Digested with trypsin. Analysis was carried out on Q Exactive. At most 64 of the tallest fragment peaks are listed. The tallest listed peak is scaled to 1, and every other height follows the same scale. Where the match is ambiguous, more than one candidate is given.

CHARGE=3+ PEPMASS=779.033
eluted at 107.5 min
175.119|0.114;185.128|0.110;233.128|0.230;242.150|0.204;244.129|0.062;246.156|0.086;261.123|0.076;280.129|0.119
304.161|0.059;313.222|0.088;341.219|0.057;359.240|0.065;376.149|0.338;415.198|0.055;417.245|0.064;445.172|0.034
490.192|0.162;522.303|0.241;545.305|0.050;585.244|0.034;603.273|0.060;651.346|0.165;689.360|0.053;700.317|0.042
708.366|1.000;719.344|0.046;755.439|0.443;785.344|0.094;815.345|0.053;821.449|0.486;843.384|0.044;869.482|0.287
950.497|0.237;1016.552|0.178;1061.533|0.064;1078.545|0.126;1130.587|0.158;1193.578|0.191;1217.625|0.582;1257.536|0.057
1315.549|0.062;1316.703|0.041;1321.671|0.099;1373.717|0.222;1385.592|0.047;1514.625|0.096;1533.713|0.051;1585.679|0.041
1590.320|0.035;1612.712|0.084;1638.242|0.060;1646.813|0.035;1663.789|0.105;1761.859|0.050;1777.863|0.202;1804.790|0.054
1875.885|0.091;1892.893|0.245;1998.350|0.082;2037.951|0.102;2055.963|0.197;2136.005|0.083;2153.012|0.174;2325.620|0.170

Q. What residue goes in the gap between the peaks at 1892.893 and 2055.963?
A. With a residue mass of 163.063, tyrosine (Y) matches the gap of 163.070.

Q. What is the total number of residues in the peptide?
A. Its length is 20 residues.

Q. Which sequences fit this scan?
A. [-17.0265]-QAPYDNLNDKDQELGEYLAR
Assignment confidence: 0.99
Not ruled out: nothing close

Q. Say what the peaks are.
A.
  175.119 y1
  233.128 PY-CO internal
  244.129 DK internal
  246.156 y2
  261.123 PY internal
  280.129 b3
  359.240 y3
  376.149 PYD internal
  490.192 PYDN internal
  522.303 y4
  603.273 PYDNL internal
  651.346 y5
  708.366 y6
  785.344 b7
  821.449 y7
  950.497 y8
  1061.533 y9-NH3
  1078.545 y9
  1193.578 y10
  1257.536 b11
  1321.671 y11
  1385.592 b12
  1514.625 b13
  1533.713 y13-NH3
  1646.813 y14-NH3
  1777.863 y15
  1875.885 y16-NH3
  1892.893 y16
  2037.951 y17-H2O
  2055.963 y17
  2153.012 y18
Further peaks fit a co-eluting peptide: AIGVSNFNPLQIER, charge 2, m/z 779.42; its peaks: b2 185.128, b3 242.150, y2 304.161, b4 341.219, y3 417.245, y4 545.305, b7 689.360, y6 755.439, y7 869.482, y8 1016.552, y9 1130.587, y10 1217.625, y12 1373.717